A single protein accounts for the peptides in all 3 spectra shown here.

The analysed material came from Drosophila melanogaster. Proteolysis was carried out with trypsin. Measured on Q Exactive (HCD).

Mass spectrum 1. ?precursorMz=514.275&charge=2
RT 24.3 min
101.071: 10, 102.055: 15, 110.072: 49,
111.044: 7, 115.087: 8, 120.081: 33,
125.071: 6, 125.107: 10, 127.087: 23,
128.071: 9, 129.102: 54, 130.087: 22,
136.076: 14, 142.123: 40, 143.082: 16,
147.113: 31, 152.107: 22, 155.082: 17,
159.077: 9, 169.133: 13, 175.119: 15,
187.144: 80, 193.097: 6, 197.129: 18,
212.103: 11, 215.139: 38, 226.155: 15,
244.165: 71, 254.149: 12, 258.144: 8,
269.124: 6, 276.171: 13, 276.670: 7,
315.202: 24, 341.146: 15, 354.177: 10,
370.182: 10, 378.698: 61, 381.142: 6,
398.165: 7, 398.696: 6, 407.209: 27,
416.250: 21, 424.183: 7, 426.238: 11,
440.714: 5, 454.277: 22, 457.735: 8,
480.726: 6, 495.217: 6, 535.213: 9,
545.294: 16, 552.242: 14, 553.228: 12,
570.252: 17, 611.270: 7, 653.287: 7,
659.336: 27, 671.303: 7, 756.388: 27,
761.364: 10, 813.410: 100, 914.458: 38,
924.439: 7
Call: LTGPNETAPK
Confidence: 99%
Fragment matches: y1 +K 147.113, y2 +P 244.165, y3 +A 315.202, y4 +T 416.250, y5 +E 545.294, y6 +N 659.336, y7 +P 756.388, y7(2+) 378.698, y8 +G 813.410, y8(2+) 407.209, y9 +T 914.458, y9(2+) 457.735, b2 +LT 215.139, y1-18 129.102, y1-17 130.087, y2-18 226.155, y7-17(2+) 370.182, y8-17(2+) 398.696, b2-18 197.129, b3-18 254.149, a2 187.144, int. GP-28 127.087, int. GP 155.082, int. TG 159.077, int. PN 212.103, int. GPN 269.124, int. PNE 341.146, int. GPNE 398.165, imm. E 102.055

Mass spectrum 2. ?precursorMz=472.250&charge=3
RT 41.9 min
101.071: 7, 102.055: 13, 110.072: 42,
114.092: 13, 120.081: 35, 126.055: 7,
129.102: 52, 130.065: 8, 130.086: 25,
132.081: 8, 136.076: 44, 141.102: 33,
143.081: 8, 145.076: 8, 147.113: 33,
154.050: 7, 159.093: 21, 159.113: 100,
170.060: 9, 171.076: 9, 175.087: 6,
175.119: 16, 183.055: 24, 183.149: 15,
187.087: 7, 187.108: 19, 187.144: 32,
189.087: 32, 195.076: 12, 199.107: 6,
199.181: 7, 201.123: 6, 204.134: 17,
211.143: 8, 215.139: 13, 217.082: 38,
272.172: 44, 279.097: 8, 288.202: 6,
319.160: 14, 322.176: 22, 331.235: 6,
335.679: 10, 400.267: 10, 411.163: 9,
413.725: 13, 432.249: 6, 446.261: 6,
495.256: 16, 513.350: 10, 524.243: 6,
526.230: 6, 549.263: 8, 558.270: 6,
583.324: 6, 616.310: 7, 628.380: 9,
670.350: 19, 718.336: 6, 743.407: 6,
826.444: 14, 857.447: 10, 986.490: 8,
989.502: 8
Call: NPTLYGVSHDAIK
Confidence: 99%
Fragment matches: y1 +K 147.113, y3 +AI 331.235, y4 +D 446.261, y5 +H 583.324, y6 +S 670.350, y6(2+) 335.679, y8 +GV 826.444, y8(2+) 413.725, y9 +Y 989.502, y9(2+) 495.256, y1-18 129.102, y1-17 130.086, b2-17 195.076, int. SHDA 411.163, imm. H 110.072, imm. Y 136.076

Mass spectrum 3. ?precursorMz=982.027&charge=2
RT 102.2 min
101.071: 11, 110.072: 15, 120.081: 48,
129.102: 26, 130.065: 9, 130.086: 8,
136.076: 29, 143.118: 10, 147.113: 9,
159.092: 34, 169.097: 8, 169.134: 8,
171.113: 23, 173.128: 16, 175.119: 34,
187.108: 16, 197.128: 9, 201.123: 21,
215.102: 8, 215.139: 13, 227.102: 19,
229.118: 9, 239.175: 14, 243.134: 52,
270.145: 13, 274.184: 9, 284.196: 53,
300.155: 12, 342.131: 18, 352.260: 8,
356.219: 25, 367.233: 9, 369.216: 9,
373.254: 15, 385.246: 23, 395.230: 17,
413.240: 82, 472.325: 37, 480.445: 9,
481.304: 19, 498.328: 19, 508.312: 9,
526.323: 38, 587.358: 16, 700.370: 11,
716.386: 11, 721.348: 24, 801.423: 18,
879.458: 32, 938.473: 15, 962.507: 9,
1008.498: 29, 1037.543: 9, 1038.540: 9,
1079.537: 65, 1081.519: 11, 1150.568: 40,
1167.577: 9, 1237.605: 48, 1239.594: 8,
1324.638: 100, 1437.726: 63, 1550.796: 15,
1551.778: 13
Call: GLLEIISSAAEYEDVVVR
Confidence: 99%
Fragment matches: y1 +R 175.119, y2 +V 274.184, y3 +V 373.254, y4 +V 472.325, y5 +D 587.358, y6 +E 716.386, y7 +Y 879.458, y8 +E 1008.498, y9 +A 1079.537, y10 +A 1150.568, y11 +S 1237.605, y12 +S 1324.638, y13 +I 1437.726, y14 +I 1550.796, b2 +GL 171.113, b3 +L 284.196, b4 +E 413.240, b5 +I 526.323, b4-18 395.230, b5-18 508.312, a2 143.118, a4 385.246, a5 498.328, int. IS-28 173.128, int. DV-28 187.108, int. IS 201.123, int. DV 215.102, int. LE-28 215.139, int. LE 243.134, int. LLE 356.219, imm. Y 136.076

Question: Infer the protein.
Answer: U5 small nuclear ribonucleoprotein 200 kDa helicase (Brr2, Q9VUV9).